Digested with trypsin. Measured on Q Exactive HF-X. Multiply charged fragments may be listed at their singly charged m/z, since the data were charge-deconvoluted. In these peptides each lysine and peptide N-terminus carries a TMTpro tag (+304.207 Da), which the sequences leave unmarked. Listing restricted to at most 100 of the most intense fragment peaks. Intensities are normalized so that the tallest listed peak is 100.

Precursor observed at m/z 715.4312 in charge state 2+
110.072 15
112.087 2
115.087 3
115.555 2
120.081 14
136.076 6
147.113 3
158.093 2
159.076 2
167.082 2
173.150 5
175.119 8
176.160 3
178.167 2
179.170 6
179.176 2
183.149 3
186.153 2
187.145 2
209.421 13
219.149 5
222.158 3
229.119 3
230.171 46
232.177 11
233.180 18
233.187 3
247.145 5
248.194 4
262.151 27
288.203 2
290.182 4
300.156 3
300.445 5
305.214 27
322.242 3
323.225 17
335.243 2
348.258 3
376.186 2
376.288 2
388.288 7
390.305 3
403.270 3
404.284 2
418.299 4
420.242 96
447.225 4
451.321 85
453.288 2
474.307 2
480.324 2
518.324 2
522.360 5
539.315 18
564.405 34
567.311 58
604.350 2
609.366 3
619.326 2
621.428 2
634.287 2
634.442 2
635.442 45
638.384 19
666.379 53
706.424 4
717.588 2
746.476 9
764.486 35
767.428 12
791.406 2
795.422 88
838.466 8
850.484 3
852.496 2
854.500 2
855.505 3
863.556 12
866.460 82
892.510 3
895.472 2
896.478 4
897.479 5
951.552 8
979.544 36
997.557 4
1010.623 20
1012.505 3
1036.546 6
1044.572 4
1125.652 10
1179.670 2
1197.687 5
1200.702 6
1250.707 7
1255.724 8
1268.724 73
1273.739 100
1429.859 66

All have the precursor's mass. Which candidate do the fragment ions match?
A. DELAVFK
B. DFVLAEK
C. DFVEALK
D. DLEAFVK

C: DFVEALK.

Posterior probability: 99%
Interpreted peaks:
- 451.32: y1 +K
- 564.41: y2 +L
- 635.44: y3 +A
- 764.49: y4 +E
- 863.56: y5 +V
- 1010.62: y6 +F
- 420.24: b1 +D
- 567.31: b2 +F
- 666.38: b3 +V
- 795.42: b4 +E
- 866.46: b5 +A
- 979.54: b6 +L
- 746.48: y4-H2O
- 539.32: a2
- 638.38: a3
- 767.43: a4
- 838.47: a5
- 951.55: a6
- 706.42: parent-H2O^2+
- 1429.86: parent
- 219.15: int FV-CO
- 229.12: int VE
- 247.15: int FV
- 300.16: int VEA
- 376.19: int FVE
- 447.23: int FVEA
- 120.08: immonium F
- 305.21: intact tag